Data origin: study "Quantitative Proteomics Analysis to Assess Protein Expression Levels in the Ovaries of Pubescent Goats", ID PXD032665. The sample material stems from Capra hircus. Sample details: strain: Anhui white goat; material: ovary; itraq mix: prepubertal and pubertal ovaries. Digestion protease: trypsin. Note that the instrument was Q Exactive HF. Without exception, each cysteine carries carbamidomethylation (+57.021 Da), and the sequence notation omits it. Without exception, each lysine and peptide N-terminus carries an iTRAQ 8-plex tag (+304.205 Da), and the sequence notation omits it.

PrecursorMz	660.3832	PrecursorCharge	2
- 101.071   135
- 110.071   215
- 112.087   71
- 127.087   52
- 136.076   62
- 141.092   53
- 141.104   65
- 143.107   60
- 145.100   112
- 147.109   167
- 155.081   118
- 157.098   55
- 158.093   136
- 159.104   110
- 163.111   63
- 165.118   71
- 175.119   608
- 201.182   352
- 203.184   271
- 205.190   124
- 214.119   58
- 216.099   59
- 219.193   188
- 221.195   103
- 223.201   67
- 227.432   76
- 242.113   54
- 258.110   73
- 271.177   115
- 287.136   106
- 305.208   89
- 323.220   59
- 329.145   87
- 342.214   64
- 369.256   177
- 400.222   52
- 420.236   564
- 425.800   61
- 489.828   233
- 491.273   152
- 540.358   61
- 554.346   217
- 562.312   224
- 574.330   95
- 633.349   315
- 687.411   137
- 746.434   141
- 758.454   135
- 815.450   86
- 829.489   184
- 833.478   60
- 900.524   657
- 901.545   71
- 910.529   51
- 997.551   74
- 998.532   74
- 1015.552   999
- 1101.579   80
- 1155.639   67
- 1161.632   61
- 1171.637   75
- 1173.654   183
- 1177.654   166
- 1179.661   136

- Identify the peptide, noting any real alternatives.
  N[+0.9840]AAALSQALR
Certainty: very high

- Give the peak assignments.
  101.071 imm. Q
112.087 imm. R-NH3
158.093 y1-NH3
175.119 y1
214.119 internal AAA
216.099 internal SQ
271.177 y2-NH3
287.136 internal SQA
342.214 y3-NH3
420.236 b1
491.273 b2
562.312 b3
574.330 y5
633.349 b4
687.411 y6
746.434 b5
758.454 y7
815.450 b6-H2O
829.489 y8
900.524 y9

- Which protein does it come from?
  Selenoprotein H (A0A8C2QZ99), residues 40 to 49.